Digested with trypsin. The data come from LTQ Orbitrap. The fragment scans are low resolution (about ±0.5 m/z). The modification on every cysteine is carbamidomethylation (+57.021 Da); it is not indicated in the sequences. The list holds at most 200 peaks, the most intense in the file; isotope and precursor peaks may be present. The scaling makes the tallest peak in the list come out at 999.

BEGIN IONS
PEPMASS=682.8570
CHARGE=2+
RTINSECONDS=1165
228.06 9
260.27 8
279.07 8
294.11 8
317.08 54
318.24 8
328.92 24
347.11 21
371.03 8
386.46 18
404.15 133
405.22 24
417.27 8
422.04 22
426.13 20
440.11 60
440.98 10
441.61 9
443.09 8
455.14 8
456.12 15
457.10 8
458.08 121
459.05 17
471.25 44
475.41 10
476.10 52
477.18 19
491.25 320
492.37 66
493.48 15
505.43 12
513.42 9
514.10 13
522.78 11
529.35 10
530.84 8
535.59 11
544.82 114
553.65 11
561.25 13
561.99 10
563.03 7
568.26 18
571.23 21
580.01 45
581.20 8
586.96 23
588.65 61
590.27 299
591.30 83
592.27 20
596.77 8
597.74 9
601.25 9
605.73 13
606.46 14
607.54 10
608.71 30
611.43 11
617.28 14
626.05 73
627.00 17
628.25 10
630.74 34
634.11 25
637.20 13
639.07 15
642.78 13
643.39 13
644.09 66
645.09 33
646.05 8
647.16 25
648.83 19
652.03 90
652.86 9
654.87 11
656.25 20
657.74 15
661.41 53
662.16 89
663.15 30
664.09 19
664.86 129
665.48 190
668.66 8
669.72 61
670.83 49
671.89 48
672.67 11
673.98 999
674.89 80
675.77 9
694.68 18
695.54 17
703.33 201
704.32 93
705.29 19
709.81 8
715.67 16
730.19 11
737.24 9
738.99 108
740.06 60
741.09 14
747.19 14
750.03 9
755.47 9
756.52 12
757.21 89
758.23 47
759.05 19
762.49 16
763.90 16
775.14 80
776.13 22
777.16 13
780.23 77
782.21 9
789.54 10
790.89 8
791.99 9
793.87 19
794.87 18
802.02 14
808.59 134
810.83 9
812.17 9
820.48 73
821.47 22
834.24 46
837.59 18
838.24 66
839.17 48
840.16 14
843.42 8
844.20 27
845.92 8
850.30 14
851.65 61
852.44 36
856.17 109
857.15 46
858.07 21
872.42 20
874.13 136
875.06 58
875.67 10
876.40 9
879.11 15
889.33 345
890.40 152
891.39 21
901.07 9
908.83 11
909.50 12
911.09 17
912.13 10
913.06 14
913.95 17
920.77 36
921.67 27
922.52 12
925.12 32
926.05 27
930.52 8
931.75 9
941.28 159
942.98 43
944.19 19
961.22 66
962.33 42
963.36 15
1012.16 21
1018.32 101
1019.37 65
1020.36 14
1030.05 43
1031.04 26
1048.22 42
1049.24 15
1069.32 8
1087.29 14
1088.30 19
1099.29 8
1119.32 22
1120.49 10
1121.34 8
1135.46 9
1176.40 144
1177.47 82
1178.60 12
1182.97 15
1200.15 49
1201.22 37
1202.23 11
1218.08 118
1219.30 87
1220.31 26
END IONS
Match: STGTEWIVSSGLK
Match confidence: 0.99
Elemental formula: C60H97N15O21 | Precursor error: +0.8 ppm | Explained intensity: 50% | Backbone bonds with an ion: 8 of 12 | Precursor neutral mass: 1363.699 Da | Stretches of unproven order: S1-T2, G3-T4, G11-K13
Marked peaks:
317.08 → y(3)
328.92 → b(4)-H2O
347.11 → b(4)
404.15 → y(4)
405.22 → y(4) 13C
458.08 → b(5)-H2O
459.05 → b(5)-H2O 13C
476.10 → b(5)
477.18 → b(5) 13C
491.25 → y(5)
492.37 → y(5) 13C
590.27 → y(6)
591.30 → y(6) 13C
644.09 → b(6)-H2O
645.09 → b(6)-H2O 13C
662.16 → b(6)
663.15 → b(6) 13C
673.98 → p-H2O^2+
703.33 → y(7)
704.32 → y(7) 13C
757.21 → b(7)-H2O
758.23 → b(7)-H2O 13C
775.14 → b(7)
776.13 → b(7) 13C
856.17 → b(8)-H2O
857.15 → b(8)-H2O 13C
874.13 → b(8)
875.06 → b(8) 13C
889.33 → y(8)
890.40 → y(8) 13C
961.22 → b(9)
962.33 → b(9) 13C
1018.32 → y(9)
1019.37 → y(9) 13C
1176.40 → y(11)
1177.47 → y(11) 13C